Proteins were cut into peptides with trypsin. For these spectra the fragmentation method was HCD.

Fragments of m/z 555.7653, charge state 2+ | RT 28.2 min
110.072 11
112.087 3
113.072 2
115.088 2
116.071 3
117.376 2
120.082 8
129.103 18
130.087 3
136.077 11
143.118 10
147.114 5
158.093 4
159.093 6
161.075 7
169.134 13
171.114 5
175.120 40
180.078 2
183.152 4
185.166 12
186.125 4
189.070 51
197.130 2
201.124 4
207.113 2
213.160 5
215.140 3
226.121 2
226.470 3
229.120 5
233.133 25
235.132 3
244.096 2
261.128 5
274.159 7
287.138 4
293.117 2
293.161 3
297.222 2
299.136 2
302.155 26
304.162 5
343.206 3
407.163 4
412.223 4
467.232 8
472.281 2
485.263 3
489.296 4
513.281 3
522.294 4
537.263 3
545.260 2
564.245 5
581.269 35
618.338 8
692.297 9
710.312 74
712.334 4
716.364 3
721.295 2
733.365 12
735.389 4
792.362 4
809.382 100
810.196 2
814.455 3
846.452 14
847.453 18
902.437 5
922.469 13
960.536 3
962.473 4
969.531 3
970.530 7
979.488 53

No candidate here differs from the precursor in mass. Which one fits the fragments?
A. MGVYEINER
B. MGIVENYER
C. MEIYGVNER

The peptide is MGIVENYER (B). The b and y ion matches total 5 for A, 10 for B and 3 for C.

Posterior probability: 0.99
Fragment annotation: 112.087 is immonium R-NH3, 136.077 is immonium Y, 143.118 is GI-CO internal, 158.093 is y1-NH3, 161.075 is a2, 171.114 is GI internal, 175.120 is y1, 185.166 is IV-CO internal, 189.070 is b2, 201.124 is VE-CO internal, 213.160 is IV internal, 229.120 is VE internal, 244.096 is EN internal, 274.159 is a3, 287.138 is y2-NH3, 293.117 is YE internal, 302.155 is b3, 304.162 is y2, 467.232 is y3, 564.245 is y4-NH3, 581.269 is y4, 692.297 is y5-H2O, 710.312 is y5, 792.362 is y6-NH3, 809.382 is y6, 922.469 is y7, 979.488 is y8